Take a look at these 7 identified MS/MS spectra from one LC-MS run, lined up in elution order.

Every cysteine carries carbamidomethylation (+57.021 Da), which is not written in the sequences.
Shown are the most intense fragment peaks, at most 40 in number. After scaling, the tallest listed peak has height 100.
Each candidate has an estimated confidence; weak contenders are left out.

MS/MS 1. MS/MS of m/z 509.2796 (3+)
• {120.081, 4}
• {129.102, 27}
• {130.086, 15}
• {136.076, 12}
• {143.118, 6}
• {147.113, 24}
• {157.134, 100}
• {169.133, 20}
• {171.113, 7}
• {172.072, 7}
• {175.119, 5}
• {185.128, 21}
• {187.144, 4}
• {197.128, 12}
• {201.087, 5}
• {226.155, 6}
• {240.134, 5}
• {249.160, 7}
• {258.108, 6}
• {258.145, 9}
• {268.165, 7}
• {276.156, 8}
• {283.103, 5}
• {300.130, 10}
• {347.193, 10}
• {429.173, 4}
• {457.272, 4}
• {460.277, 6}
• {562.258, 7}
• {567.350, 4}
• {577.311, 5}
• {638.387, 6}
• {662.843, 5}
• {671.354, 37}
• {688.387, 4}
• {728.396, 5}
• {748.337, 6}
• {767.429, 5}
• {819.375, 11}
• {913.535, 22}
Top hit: ALGNQEPKEVLAEK 99%
Precursor error: +1.4 ppm
Share of listed intensity explained: 76%
Bonds covered: 7 of 13
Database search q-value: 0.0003
Source protein: Phenylacetate--CoA ligase (Cthe_2792, A3DJ62)
Marked peaks:
mz,ion
157.134,a_2
671.354,y_12²⁺
129.102,y_1-H2O
147.113,y_1
913.535,y_8
185.128,b_2
130.086,y_1-NH3
347.193,y_3
300.130,int GNQ
258.145,y_2-H2O
276.156,y_2
172.072,int GN
171.113,int LG
143.118,int LG-CO
258.108,int QE
638.387,int PKEVLA
460.277,y_4
226.155,int PK
662.843,y_12-NH3²⁺
577.311,y_10-NH3²⁺
201.087,int AE
567.350,int PKEVL
457.272,y_8²⁺
429.173,int GNQE
688.387,y_6

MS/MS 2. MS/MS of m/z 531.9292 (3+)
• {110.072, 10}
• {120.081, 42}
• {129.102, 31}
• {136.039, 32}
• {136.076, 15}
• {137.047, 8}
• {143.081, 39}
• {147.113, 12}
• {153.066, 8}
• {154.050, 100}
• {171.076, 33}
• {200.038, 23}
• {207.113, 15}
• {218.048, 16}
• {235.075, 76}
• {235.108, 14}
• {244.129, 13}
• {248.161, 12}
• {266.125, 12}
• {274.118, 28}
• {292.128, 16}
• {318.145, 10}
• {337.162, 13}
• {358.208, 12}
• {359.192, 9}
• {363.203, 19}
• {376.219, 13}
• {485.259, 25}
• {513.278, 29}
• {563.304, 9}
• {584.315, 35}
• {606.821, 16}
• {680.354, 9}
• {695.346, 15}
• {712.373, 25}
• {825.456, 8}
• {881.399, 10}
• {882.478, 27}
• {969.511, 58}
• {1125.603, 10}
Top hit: SM[+15.9949]FSGVSGLQAHQTK 99%
Precursor error: +2.6 ppm
Share of listed intensity explained: 70%
Bonds covered: 12 of 14
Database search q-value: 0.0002
Source protein: Flagellar hook protein FlgE (Cthe_0474, A3DCN3)
Marked peaks:
mz,ion
235.075,b_2
969.511,y_9
120.081,imm. F
584.315,y_5
171.076,b_2-CH4SO
129.102,y_1-H2O
513.278,y_4
274.118,int FSG-H2O
882.478,y_8
485.259,y_9²⁺
712.373,y_6
606.821,y_12²⁺
292.128,int FSG
695.346,y_6-NH3
207.113,int FS-CO
235.108,int FS
376.219,y_3
244.129,int SGV
337.162,int QAH
248.161,y_2
147.113,y_1
266.125,int HQ
358.208,y_3-H2O
110.072,imm. H
318.145,b_3-CH4SO
1125.603,y_11
359.192,y_3-NH3
563.304,y_11²⁺
680.354,y_13²⁺
825.456,y_7

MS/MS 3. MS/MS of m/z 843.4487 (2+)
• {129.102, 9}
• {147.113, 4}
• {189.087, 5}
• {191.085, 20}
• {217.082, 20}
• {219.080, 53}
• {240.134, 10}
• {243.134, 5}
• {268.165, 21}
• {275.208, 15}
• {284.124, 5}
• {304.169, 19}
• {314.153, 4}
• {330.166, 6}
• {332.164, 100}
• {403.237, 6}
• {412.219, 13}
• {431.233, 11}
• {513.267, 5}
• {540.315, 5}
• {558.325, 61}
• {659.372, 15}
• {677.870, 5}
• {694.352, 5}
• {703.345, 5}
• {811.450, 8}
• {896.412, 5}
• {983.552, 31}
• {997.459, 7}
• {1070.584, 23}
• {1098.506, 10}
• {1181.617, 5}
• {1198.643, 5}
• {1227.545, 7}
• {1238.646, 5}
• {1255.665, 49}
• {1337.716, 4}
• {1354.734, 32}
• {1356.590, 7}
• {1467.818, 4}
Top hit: M[+15.9949]AIVGQSPNLTPADKK 99%
Precursor error: +0.6 ppm
Share of listed intensity explained: 86%
Bonds covered: 10 of 15
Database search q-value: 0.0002
Source protein: Pyrimidine-nucleoside phosphorylase (Cthe_0678, A3DD84)
Marked peaks:
mz,ion
332.164,b_3
558.325,y_5
219.080,b_2
1255.665,y_12
1354.734,y_13
983.552,y_9
1070.584,y_10
268.165,b_3-CH4SO
191.085,a_2
304.169,a_3
275.208,y_2
659.372,y_6
412.219,int SPNL
431.233,b_4
129.102,y_1-H2O
811.450,p-CH4SO²⁺
403.237,a_4
1181.617,y_11-NH3
1238.646,y_12-NH3
677.870,y_13²⁺
284.124,int PAD
1198.643,y_11
540.315,y_5-H2O
703.345,b_7
314.153,b_3-H2O
1337.716,y_13-NH3
1467.818,y_14
147.113,y_1

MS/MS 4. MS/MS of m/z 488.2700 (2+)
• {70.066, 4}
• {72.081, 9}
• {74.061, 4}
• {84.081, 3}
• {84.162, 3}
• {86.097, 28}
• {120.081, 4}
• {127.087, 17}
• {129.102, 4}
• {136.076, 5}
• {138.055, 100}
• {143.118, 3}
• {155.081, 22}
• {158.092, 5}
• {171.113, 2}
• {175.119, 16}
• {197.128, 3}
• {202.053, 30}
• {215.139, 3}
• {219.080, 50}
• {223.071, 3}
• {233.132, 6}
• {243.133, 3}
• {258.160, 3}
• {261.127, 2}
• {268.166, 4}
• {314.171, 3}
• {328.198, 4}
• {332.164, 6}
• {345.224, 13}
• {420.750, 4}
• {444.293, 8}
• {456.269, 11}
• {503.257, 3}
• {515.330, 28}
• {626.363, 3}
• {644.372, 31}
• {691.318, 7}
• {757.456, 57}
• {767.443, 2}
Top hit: AM[+15.9949]LEAVGLR 99%
Precursor error: +3.6 ppm
Share of listed intensity explained: 62%
Bonds covered: 6 of 8
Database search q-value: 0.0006
Source protein: Probable glycine dehydrogenase (decarboxylating) subunit 1 (gcvPA, B5Y9D4)
Marked peaks:
mz,ion
757.456,y_7
219.080,b_2
644.372,y_6
86.097,imm. L/I
515.330,y_5
155.081,b_2-CH4SO
175.119,y_1
345.224,y_3
456.269,p-CH4SO²⁺
72.081,imm. V
444.293,y_4
233.132,int M[+15.9949]L-CO
332.164,b_3
158.092,y_1-NH3
328.198,y_3-NH3
268.166,b_3-CH4SO
314.171,int LEA
626.363,y_6-H2O
243.133,int LE
215.139,int LE-CO
143.118,int AV-CO
261.127,int M[+15.9949]L
171.113,int AV

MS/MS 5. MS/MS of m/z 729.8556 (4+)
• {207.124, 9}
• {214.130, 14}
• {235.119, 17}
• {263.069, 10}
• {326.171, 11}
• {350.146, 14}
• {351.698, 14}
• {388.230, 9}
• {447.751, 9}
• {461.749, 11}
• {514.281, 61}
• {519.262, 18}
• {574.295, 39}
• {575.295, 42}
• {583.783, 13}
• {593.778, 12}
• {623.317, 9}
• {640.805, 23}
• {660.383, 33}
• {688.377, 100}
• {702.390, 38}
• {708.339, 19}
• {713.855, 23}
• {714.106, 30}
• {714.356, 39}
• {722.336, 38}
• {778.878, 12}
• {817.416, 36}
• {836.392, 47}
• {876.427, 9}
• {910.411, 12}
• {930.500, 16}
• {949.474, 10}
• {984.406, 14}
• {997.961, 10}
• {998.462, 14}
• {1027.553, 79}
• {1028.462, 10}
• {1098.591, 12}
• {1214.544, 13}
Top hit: GRPTYIPHDEGGYLDM[+15.9949]APLDKGENVR 99%
Precursor error: +2.1 ppm
Share of listed intensity explained: 89%
Bonds covered: 17 of 25
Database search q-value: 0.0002
Source protein: Glutamine synthetase (Cthe_0202, A3DBW4)
Marked peaks:
mz,ion
688.377,b_6
1027.553,y_9
514.281,y_9²⁺
836.392,b_15²⁺
575.295,b_5
574.295,y_5
714.356,p-CH4SO⁴⁺ 13C2
722.336,b_13²⁺
702.390,y_6
817.416,y_7
660.383,a_6
714.106,p-CH4SO⁴⁺ 13C
640.805,b_12²⁺
713.855,p-CH4SO⁴⁺
519.262,b_9²⁺
235.119,int PH
930.500,y_8
998.462,y_18²⁺ 13C
350.146,int PHD
351.698,y_6²⁺
214.130,b_2
583.783,b_10²⁺
1098.591,y_10
778.878,b_14²⁺
461.749,b_8²⁺
326.171,int PLD
997.961,y_18²⁺
263.069,int DM[+15.9949]
623.317,y_11²⁺
388.230,y_3
207.124,int PH-CO

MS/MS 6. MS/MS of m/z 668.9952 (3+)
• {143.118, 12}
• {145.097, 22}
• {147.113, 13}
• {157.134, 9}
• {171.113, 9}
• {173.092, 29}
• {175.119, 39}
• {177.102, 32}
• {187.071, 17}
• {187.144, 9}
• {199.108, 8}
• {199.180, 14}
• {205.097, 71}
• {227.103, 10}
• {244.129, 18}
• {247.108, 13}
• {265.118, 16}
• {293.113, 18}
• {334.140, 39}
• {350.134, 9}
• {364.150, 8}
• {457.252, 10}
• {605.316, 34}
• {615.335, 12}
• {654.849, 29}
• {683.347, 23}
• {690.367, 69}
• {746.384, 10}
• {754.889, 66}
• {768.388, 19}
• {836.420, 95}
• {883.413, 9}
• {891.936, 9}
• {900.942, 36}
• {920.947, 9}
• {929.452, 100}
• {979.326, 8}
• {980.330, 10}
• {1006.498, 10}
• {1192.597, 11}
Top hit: FGEYEAVAVRDYLTSER 99%
Precursor error: +2.4 ppm
Share of listed intensity explained: 73%
Bonds covered: 9 of 16
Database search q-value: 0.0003
Source protein: Phosphoglucomutase (Cthe_1265, A3DEW8)
Marked peaks:
mz,ion
929.452,y_16²⁺
836.420,y_14²⁺
205.097,b_2
690.367,y_12²⁺
754.889,y_13²⁺
175.119,y_1
334.140,b_3
900.942,y_15²⁺
177.102,a_2
654.849,y_11²⁺
768.388,y_6
293.113,int EY
187.071,int GE
265.118,int EY-CO
143.118,int AV-CO
1192.597,y_10-NH3
171.113,int AV
883.413,y_7
891.936,y_15-H2O²⁺
350.134,int GEY
920.947,y_16-NH3²⁺
364.150,int YEA

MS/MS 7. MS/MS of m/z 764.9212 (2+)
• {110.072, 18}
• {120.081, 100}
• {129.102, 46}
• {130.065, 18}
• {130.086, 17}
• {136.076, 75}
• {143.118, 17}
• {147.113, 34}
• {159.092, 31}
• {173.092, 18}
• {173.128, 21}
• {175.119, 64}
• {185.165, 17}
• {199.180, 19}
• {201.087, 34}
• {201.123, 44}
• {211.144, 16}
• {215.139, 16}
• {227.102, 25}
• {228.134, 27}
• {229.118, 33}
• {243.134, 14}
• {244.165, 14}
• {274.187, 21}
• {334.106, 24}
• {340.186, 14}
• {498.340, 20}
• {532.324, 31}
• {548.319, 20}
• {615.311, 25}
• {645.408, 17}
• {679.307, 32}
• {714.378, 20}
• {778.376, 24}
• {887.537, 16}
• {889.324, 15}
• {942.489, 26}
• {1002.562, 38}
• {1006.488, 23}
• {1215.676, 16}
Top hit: EAINVDLEIPFIR 99%
Precursor error: -1.2 ppm
Share of listed intensity explained: 32%
Bonds covered: 7 of 12
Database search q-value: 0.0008
Source protein: Aspartate--tRNA ligase (aspS, A3DF34)
Marked peaks:
mz,ion
120.081,imm. F
175.119,y_1
1002.562,y_8
201.087,b_2
532.324,y_4
173.092,a_2
645.408,y_5
1215.676,y_10
887.537,y_7
340.186,int EIP

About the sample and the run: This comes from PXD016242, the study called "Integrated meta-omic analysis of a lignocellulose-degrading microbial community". A cellulose-degrading, methane-producing microbial consortium (SEM1b) enriched from a biogas reactor was grown on spruce cellulose and sampled over its life cycle at eight time points in triplicate flasks. Metaproteomics, with metatranscriptomics and metabolomics, was used to estimate absolute protein and RNA levels and protein-to-RNA ratios per population over time. Conditions of this sample: organism: SEM1b microbial consortium (Ruminiclostridium thermocellum, Coprothermobacter proteolyticus, Methanothermobacter thermautotrophicus and others); material: cells from culture; medium: spruce cellulose medium; time: 23 h. The protease used was trypsin. Tandem mass spectra were obtained on Q Exactive by means of HCD fragmentation.